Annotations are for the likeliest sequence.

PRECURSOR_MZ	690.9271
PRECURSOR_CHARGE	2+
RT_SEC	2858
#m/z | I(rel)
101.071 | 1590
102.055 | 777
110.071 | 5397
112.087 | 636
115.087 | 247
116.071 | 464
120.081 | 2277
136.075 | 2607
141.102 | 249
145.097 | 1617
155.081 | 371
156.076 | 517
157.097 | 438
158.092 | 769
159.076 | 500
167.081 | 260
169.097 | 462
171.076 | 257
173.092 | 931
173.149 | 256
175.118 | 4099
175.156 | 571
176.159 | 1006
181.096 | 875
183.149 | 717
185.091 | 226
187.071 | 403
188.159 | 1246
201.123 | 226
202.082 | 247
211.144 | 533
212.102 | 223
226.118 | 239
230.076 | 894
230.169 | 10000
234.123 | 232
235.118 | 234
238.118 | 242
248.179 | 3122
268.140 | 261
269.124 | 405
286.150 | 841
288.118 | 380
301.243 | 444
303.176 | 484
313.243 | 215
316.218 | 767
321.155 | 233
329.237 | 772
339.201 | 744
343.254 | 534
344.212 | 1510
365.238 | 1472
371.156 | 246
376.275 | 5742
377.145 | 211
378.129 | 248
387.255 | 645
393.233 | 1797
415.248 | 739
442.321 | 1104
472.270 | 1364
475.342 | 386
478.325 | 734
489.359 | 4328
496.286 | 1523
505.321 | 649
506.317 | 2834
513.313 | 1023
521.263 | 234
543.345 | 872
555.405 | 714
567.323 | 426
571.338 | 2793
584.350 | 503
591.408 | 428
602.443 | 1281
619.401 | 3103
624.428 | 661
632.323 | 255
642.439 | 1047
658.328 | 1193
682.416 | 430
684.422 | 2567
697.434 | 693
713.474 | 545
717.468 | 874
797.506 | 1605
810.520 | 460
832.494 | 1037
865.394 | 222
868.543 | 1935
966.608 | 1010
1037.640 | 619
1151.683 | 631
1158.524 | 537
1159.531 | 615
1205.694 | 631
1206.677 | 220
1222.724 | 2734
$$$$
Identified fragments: 175.118 (y1); 303.176 (y2); 513.313 (y4); 584.350 (y5); 697.434 (y6); 810.520 (y7); 966.608 (y9); 1037.640 (y10); 344.212 (b1); 415.248 (b2); 472.270 (b3); 571.338 (b4); 684.422 (b5); 797.506 (b6); 868.543 (b7); 158.092 (y1-NH3); 286.150 (y2-NH3); 496.286 (y4-NH3); 567.323 (y5-NH3); 316.218 (a1); 387.255 (a2); 543.345 (a4); 682.416 (precursor-NH3++); 339.201 (int. PLQ); 101.071 (Imm-Q); 112.087 (Imm-R-NH3); 230.169 (tag ion)
ID: [TMT6plex]-NAGVILAPLQR (high)
Modifications: a TMT 6/10/11-plex tag on the N-terminus
Elemental formula: C59[13C]4H110N17[15N]O16
Monoisotopic mass: 1379.8452 Da
Bonds covered: 9 of 10
Organism: Homo sapiens
Residues whose order the peaks leave open: P8-L9

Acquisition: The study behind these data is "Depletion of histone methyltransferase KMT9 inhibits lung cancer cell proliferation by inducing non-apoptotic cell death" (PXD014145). Material from Homo sapiens was analysed. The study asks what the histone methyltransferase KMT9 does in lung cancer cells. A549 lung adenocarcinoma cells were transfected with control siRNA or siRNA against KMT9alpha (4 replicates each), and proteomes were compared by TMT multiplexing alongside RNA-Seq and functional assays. The proteins underwent trypsin digestion. Spectra were recorded on Q Exactive using HCD fragmentation.